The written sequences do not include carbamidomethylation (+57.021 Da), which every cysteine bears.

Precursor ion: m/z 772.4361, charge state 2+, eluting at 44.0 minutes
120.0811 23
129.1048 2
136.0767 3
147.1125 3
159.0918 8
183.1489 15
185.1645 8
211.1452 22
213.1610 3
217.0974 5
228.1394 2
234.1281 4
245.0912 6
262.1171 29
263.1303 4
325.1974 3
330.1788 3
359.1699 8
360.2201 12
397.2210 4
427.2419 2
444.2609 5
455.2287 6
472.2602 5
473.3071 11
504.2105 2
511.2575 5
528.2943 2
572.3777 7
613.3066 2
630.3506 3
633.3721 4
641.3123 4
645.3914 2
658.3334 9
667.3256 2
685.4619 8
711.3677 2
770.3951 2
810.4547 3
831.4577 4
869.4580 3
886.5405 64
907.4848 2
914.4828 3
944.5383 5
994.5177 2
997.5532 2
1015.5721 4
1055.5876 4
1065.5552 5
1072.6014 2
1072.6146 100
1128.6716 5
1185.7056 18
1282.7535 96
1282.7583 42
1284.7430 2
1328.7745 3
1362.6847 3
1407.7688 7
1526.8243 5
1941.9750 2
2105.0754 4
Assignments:
- y1, 147.1125
- y4, 360.2201
- y5, 473.3071
- y6, 572.3777
- y7, 685.4619
- y9, 886.5405
- y10, 1072.6146
- y11, 1185.7056
- y12, 1282.7535
- b2, 262.1171
- b3, 359.1699
- b4, 472.2602
- b5, 658.3334
- y10-NH3, 1055.5876
- y10-NH3(2+), 528.2943
- y12-NH3(2+), 633.3721
- b2-NH3, 245.0912
- b4-NH3, 455.2287
- b5-NH3, 641.3123
- a2, 234.1281
- a4, 444.2609
- int. PL-CO, 183.1489
- int. LV-CO, 185.1645
- int. PL, 211.1452
- int. LV, 213.1610
- int. PLW, 397.2210
- imm. F, 120.0811
- imm. W, 159.0918
Best match: FNPLWNSLVLGGVK
Confidence: firm
PTMs: none
Elemental formula: C74H114N18O18
Monoisotopic mass: 1542.8558 Da
Mass error: +1.2 ppm
Explained intensity: 76%
Residues whose order the peaks leave open: F1-N2, N6-S7, G11-V13

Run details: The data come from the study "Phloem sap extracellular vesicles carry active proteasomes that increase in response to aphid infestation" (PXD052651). Taxon: Cucumis melo var. momordica. Conditions of this sample: material: phloem sap extracellular vesicles. Proteolytic enzyme: trypsin. These spectra were measured on TripleTOF 5600.